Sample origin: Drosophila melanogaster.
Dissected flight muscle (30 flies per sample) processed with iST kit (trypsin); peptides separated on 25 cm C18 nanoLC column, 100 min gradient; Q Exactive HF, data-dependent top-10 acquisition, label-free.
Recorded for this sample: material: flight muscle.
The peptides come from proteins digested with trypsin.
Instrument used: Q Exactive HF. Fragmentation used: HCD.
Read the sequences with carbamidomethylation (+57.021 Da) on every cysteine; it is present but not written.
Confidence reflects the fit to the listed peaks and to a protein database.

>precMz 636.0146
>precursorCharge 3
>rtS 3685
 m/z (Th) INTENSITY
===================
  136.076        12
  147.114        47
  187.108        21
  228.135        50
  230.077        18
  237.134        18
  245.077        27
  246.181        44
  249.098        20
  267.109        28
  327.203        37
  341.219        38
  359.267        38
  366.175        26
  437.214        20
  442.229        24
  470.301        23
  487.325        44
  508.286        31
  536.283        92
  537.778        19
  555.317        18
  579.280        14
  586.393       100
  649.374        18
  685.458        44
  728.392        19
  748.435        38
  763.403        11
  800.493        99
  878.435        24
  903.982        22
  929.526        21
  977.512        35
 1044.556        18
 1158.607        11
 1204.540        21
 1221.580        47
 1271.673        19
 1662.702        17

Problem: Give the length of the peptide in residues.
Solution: Its length is 17 residues.

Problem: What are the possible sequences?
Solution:
1. VGIEHVLNDEDVVQIVK [99%]

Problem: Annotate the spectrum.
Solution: y1 147.114, y2 246.181, y3 359.267, y4 487.325, y5 586.393, y6 685.458, y7 800.493, y8 929.526, y9 1044.556, y10 1158.607, y11 1271.673, y16 2+ 903.982, b5 536.283, b7 748.435, b9 977.512, b11 1221.580, y4-NH3 470.301, b11-NH3 1204.540, a5 508.286, int. LN 228.135, int. ND 230.077, int. HV 237.134, int. DE 245.077, int. EH-H2O 249.098, int. EH 267.109, int. VLN 327.203, int. VQI 341.219, int. EHV 366.175, int. GIEH 437.214, int. VLND 442.229

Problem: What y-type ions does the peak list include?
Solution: y1, y2, y3, y4, y5, y6, y7, y8, y9, y10, y11 and y16.

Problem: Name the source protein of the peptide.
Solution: Guanylate binding protein 128up (128up, P32234), residues 350 to 366.